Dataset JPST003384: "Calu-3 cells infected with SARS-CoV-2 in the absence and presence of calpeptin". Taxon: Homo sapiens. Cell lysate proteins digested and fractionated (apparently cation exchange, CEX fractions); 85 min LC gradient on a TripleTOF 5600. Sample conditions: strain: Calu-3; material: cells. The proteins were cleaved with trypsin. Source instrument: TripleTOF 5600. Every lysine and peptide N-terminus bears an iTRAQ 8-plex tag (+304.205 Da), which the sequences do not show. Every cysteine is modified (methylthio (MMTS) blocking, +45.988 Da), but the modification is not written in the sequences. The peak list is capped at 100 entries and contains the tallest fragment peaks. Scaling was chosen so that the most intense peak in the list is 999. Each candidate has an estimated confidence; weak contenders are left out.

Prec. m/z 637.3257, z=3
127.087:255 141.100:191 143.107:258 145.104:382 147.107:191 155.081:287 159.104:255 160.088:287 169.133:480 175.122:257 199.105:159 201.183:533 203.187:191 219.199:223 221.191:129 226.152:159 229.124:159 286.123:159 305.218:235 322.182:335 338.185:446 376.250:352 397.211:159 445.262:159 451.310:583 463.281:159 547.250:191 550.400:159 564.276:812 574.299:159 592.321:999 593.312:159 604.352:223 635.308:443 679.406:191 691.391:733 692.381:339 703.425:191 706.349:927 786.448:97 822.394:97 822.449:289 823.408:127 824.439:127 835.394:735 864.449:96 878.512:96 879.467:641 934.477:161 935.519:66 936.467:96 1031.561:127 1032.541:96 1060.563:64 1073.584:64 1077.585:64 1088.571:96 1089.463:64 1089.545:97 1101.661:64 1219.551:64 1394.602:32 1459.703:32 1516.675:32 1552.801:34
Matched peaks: 127.087: int GP-28, 155.081: int GP, 175.122: y1, 286.123: int MGP, 338.185: y2, 376.250: b1, 397.211: int PVEA, 463.281: b2, 547.250: y4-17, 564.276: y4, 592.321: b3, 635.308: y5, 691.391: b4, 706.349: y6, 822.449: b5, 835.394: y7, 879.467: b6, 934.477: y8
Top candidate: ASEVMGPVEAAPEYR 99%
Modifications: only the fixed ones; Molecular formula: C76[13C]7H132N21[15N]O27S; Precursor mass error: -0.3 ppm; Backbone bonds with an ion: 13 of 14; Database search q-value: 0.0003; Protein match: U4/U6 small nuclear ribonucleoprotein Prp31 (PRPF31, Q8WWY3); Precursor neutral mass: 1908.955 Da; Order taken from the database: P12-E13